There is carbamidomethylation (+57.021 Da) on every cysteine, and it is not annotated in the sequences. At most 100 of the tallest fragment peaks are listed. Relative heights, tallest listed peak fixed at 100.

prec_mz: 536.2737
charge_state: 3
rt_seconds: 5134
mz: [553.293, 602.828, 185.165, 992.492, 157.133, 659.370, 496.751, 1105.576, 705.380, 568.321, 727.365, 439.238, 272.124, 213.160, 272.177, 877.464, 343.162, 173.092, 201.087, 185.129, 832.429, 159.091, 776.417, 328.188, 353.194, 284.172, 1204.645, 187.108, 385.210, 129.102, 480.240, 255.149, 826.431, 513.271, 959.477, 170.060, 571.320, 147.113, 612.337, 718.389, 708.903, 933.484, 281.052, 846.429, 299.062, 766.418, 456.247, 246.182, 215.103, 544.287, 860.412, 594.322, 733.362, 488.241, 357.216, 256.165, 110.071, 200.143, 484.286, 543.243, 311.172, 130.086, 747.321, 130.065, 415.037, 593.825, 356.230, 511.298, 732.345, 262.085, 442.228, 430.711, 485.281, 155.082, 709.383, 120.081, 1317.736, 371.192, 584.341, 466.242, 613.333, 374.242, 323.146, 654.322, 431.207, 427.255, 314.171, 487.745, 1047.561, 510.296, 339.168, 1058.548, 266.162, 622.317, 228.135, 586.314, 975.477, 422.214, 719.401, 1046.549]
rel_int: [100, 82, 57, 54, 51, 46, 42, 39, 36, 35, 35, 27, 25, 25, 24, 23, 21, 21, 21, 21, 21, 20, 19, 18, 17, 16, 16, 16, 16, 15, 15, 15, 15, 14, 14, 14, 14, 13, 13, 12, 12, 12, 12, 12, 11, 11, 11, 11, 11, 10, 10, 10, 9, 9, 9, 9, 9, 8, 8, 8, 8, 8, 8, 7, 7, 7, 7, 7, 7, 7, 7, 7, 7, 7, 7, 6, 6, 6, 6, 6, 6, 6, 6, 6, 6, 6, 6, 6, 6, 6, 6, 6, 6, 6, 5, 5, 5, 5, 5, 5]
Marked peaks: {"272.177": "a2", "832.429": "y7", "159.091": "immonium W", "284.172": "y2", "129.102": "y1-18", "571.320": "y5", "147.113": "y1", "718.389": "y6", "933.484": "y8", "110.071": "immonium H", "484.286": "y4", "543.243": "b5-18", "130.086": "y1-17", "120.081": "immonium F", "654.322": "y12^2", "1047.561": "y9 isotope", "266.162": "y2-18", "1046.549": "y9"}
What it could be:
#1 WLGGM(+15.99)LTNFSTVHK (prob. 0.90)
Elemental formula: C73H111N19O20S | Calculated mass: 1605.7973 Da | Precursor mass error: +1.2 ppm | Share of listed intensity explained: 13% | Backbone bonds with an ion: 9 of 13 | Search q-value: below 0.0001 | Protein's organism: Mycobacterium tuberculosis
Probable second peptide in the scan: ALAEAGVDVLVIDTAHGHQVK/4 at m/z 536.54, with b2 185.129, y2 246.182, b3 256.165, y3 374.242, b4 385.210, b5 456.247, y4 511.298, y5 568.321, b7 612.337, y6 705.380, b8 727.365, y7 776.417, b9 826.431, y8 877.464, y9 992.492, y10 1105.576, y11 1204.645

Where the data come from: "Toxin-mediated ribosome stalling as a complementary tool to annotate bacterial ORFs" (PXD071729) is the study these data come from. Material from Mycobacterium tuberculosis H37Rv was analysed. Protein digestion was performed with trypsin. The experiment used Orbitrap Eclipse as its mass spectrometer.